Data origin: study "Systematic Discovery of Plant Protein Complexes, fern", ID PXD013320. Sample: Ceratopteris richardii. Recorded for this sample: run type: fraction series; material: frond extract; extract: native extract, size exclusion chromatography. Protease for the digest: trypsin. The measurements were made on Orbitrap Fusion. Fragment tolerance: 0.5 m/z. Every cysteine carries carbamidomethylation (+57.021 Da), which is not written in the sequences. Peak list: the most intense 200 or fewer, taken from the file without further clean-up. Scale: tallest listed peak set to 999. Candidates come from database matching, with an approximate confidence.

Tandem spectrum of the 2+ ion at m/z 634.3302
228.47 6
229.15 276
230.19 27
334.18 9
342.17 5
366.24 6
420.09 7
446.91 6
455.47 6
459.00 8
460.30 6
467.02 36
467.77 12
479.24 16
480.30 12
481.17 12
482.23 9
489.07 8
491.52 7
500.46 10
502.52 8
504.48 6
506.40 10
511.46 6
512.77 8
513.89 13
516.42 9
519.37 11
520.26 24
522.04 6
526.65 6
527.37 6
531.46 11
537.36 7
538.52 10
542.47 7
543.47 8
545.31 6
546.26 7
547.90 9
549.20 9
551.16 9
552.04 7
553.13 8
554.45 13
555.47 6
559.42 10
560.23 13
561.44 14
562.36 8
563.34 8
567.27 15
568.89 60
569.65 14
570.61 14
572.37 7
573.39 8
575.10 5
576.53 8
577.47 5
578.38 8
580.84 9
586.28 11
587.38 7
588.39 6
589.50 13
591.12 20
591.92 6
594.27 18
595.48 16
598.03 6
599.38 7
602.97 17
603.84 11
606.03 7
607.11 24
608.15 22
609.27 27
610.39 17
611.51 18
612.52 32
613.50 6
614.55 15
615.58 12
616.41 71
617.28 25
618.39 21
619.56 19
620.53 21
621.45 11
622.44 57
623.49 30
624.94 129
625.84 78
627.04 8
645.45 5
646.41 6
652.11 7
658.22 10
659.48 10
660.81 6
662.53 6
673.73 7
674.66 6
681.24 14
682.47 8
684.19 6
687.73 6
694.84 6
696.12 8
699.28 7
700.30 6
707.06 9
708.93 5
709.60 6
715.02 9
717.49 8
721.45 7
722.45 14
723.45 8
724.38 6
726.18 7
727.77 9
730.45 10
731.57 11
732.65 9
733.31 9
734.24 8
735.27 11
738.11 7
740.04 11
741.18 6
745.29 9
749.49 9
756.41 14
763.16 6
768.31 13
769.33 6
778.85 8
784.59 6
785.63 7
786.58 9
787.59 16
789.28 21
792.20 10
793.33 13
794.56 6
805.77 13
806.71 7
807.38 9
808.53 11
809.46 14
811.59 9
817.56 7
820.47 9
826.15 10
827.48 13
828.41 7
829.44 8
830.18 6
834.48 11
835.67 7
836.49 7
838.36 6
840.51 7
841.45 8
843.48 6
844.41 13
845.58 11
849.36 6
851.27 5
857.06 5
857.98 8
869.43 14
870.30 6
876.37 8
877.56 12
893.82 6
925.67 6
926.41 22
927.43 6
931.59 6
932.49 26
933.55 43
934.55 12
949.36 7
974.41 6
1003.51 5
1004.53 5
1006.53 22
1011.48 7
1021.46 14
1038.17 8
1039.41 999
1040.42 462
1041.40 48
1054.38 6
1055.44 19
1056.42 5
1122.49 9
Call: DHLIDSSTGLPL
Reliability: 0.99
Molecular formula: C55H90N14O20 | Calculated mass: 1266.6456 Da | Precursor mass error: +0.2 ppm | Explained intensity: 46% | Cleavages seen: 3 of 11 | Protein: Diphosphomevalonate decarboxylase (KP509_03G050200, A0A8T2V3X2) | Protein positions: 403-414 | Measured neutral mass: 1266.646 Da | Residues whose order the peaks leave open: D1-I4, D5-G9, P11-L12
Labelled peaks: 1039.41 (b10) | 1040.42 (b10 M+1) | 229.15 (y2) | 624.94 (p-H2O^2) | 520.26 (b10^2) | 926.41 (b9) | 789.28 (y8) | 927.43 (b9 M+1)